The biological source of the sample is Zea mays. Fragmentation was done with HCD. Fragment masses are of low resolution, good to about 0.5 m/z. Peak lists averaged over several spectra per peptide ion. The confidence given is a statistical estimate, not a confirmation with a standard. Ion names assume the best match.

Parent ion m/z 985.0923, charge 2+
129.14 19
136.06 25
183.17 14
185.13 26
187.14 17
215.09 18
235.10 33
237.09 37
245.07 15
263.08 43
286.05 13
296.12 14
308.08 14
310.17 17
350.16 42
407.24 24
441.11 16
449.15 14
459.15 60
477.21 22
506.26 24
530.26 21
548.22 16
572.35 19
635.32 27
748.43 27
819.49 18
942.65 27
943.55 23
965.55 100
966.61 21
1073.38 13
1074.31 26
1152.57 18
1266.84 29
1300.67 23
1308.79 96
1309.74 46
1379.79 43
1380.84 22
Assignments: y9 965.55, y12 1308.79, y13 1379.79, b2 263.08, b4 477.21, y1-18 129.14, b2-18 245.07, b4-18 459.15, b5-18 572.35, a2 235.10, a4 449.15, y9 13C 966.61, y12 13C 1309.74, y13 13C 1380.84
Sequences that fit: {"YVITIAPFVPPIVVEIAK": "very likely"}
Mods: none
Chemical formula: C98H157N19O23
Calculated monoisotopic mass: 1968.1700 Da
Explained intensity: 49%
Bond coverage: 5 of 17
Stretches of unproven order: Y1-V2, I3-T4, P7-V9, P10-K18